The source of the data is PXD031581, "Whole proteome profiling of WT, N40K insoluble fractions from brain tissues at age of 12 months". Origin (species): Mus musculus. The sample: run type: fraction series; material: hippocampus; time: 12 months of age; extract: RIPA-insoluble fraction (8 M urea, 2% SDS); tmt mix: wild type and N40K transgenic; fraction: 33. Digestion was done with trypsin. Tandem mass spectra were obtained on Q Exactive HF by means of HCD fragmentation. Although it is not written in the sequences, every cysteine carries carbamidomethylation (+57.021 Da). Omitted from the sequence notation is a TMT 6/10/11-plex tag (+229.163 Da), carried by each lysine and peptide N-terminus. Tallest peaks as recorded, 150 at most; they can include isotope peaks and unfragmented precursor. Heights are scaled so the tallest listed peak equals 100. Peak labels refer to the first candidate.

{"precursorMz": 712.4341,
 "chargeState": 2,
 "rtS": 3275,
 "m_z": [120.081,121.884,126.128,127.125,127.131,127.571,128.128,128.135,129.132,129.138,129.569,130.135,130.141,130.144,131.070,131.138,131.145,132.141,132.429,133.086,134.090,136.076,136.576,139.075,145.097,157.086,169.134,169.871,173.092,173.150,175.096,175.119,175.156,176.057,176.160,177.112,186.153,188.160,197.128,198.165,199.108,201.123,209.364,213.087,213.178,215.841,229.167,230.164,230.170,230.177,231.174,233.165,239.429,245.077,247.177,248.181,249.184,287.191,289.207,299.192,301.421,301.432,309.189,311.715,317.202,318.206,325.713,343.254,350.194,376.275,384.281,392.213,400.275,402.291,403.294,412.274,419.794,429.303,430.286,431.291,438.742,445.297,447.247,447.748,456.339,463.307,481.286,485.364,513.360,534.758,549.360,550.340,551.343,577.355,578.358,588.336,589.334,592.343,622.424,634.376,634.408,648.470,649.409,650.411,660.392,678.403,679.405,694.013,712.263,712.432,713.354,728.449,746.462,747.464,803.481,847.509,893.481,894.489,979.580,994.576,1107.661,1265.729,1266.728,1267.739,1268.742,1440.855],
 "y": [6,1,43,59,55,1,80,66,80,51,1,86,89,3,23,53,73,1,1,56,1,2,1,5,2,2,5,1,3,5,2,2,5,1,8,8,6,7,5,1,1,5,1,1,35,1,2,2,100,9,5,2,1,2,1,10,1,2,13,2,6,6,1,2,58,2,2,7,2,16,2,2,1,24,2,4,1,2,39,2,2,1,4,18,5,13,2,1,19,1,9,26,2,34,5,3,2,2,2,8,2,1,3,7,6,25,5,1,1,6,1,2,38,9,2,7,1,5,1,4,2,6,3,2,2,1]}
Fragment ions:
y1: 376.28
y2: 463.31
y3: 550.34
y4: 649.41
y5: 746.46
y6: 847.51
y7: 994.58
y8: 1107.66
b1: 317.20
b2: 430.29
b3: 577.36
b4: 678.40
y2-H2O: 445.30
y5-H2O: 728.45
b2-H2O: 412.27
b4-H2O: 660.39
a1: 289.21
a2: 402.29
a3: 549.36
a4: 650.41
parent^2: 712.43
int PV-CO: 169.13
int PV: 197.13
int TP: 199.11
F immonium: 120.08
cleaved tag: 230.17
reporter ion: 126.13
reporter ion: 127.13
reporter ion: 127.13
reporter ion: 128.13
reporter ion: 128.14
reporter ion: 129.13
reporter ion: 129.14
reporter ion: 130.14
reporter ion: 130.14
reporter ion: 130.14
reporter ion: 131.14
reporter ion: 131.15
reporter ion 13C: 132.14
cleaved tag 13C: 231.17
b1 13C: 318.21
a2 13C: 403.29
b2 13C: 431.29
y3 13C: 551.34
b3 13C: 578.36
b4 13C: 679.41
y5 13C: 747.46
ID: SIFTPVSSK, probability 99%
Modifications: only the fixed ones | Molecular formula: C60[13C]8H112N12[15N]2O18 | Theoretical neutral mass: 1422.8488 Da | Precursor mass error: +3.4 ppm | Cleavages seen: 8 of 8 | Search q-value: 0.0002 | Protein: Adhesion G protein-coupled receptor B3 (Adgrb3, Q80ZF8) | Taxon: Mus musculus | Observed mass: 1422.854 Da | Order taken from the database: none